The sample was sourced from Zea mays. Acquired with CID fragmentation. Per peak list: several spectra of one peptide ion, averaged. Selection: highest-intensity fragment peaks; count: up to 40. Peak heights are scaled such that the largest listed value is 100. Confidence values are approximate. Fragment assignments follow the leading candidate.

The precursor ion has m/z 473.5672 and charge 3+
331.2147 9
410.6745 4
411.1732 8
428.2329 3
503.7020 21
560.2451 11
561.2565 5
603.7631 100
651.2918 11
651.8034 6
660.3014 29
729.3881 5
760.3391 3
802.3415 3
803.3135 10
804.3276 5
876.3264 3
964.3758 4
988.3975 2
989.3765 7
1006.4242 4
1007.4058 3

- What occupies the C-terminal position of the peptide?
  Arginine (R).

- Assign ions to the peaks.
  331.2147 y2+
410.6745 y7++
428.2329 y3-H2O+
503.7020 y9++
560.2451 y10++
561.2565 y4+
603.7631 y11++
651.2918 y12-H2O++
651.8034 y12-H2O++ iso1
660.3014 y12++
802.3415 y7-H2O+
803.3135 y7-NH3+
804.3276 y7-NH3+ iso1
988.3975 y9-H2O+
989.3765 y9-NH3+

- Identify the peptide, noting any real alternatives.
  VLSLGEGSDDDRR
Conf.: 0.99

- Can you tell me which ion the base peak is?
  m/z 603.7631 is labelled y11++, which refers to the last 11 residues (SLGEGSDDDRR), charge 2+.

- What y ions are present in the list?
  y2, y4, y7, y9, y10, y11 and y12.

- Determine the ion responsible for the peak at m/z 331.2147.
  m/z 331.2147 represents y2+, namely the last 2 residues (RR), charge 1+.